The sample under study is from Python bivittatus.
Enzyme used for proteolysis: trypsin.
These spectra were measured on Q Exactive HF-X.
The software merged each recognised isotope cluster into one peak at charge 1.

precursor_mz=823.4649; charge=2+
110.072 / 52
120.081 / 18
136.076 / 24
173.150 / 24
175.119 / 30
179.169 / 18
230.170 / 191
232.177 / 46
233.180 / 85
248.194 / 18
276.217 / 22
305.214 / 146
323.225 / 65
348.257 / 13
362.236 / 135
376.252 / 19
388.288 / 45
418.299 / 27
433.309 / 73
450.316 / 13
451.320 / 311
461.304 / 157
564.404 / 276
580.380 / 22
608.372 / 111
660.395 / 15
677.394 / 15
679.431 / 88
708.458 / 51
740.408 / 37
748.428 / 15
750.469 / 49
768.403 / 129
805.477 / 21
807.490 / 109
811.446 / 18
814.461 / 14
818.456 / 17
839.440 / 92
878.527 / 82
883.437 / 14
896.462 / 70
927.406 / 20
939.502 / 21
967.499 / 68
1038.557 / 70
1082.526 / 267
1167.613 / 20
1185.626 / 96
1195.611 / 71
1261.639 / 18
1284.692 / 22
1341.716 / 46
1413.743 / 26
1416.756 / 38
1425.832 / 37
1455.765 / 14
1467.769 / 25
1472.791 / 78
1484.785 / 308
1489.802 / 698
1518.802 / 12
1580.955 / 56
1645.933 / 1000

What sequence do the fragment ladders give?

The precursor ion (m/z 823.4649, charge 2+) has a neutral mass of 1644.915 Da.

Series: y; read from: C-terminus; start: water plus a proton (19.018):
y1 451.320: +432.302 = K(+304.21)
y2 564.404: +113.084 = L/I
y3 679.431: +115.027 = D
y4 750.469: +71.038 = A
y5 807.490: +57.021 = G
y6 878.527: +71.037 = A
y7 1038.557: +160.030 = C(+57.02)
y8 1185.626: +147.069 = F
y9 1284.692: +99.066 = V
Taking the last y ion from MH+ leaves 361.23 = G with the terminal +304.21

For the b series, read from the N-terminus and start from a proton (1.007):
b1 362.236: +361.229 = G with the terminal +304.21
b2 461.304: +99.068 = V
b3 608.372: +147.068 = F
b4 768.403: +160.031 = C(+57.02)
b5 839.440: +71.037 = A
b6 896.462: +57.022 = G
b7 967.499: +71.037 = A
b8 1082.526: +115.027 = D
b9 1195.611: +113.085 = L/I
Beyond the last b ion, up to the whole peptide (MH+, less water): 432.30 = K(+304.21)

For the matched peptide, [TMTpro]-GVFC[Carbamidomethyl]AGADLK[TMTpro], the calculated mass is 1644.915 Da. The steps do not tell L from I, so the letters chosen there are not shown by the ladders.

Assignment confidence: 99%
Fragment ions: 1645.93 prec, 451.32 y1, 564.40 y2, 1082.53 b8, 461.30 b2, 305.21 tag ion, 362.24 b1, 768.40 b4, 608.37 b3, 807.49 y5, 1185.63 y8, 839.44 b5, 679.43 y3, 878.53 y6, 433.31 a2, 1195.61 b9, 896.46 b6, 1038.56 y7, 967.50 b7, 750.47 y4, 740.41 a4, 1284.69 y9, 580.38 a3, 939.50 a7, 1167.61 y8-18, 811.45 a5, 120.08 immonium F, 814.46 prec-18^2